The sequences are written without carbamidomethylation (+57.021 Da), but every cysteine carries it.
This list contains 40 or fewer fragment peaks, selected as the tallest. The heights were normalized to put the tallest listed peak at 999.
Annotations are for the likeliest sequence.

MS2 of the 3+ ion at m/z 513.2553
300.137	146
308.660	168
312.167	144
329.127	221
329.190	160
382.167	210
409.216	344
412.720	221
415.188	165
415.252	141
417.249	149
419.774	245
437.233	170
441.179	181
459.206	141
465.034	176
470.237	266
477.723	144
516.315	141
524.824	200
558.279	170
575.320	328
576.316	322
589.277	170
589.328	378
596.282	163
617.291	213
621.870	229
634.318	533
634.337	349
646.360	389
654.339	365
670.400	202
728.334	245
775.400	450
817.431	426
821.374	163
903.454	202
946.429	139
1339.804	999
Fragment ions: {"575.320": "y4", "646.360": "y5 +A", "775.400": "y6 +E", "903.454": "y7 +Q", "654.339": "y10^2 +KFE", "617.291": "b5-H2O", "946.429": "b8-NH3"}
Suggested sequence: ETKFEQEAELWK [0.90]
Molecular formula: C70H104N16O23
Calculated mass: 1536.7460 Da
Intensity explained: 21%
Cleavages seen: 5 of 11
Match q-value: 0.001
From protein: Formyltetrahydrofolate deformylase (purU, A0A0H3CE68)
Protein positions: 141-152
Measured neutral mass: 1536.744 Da
Residues whose order the peaks leave open: E1-T2, K3-E5, E9-K12

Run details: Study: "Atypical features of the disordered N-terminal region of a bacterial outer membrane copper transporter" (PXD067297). The biological source of the sample is Caulobacter vibrioides NA1000. Conditions of this sample: strain: NA1000; medium: PYE. The proteins had been digested by trypsin. Tandem mass spectra were obtained on timsTOF Pro.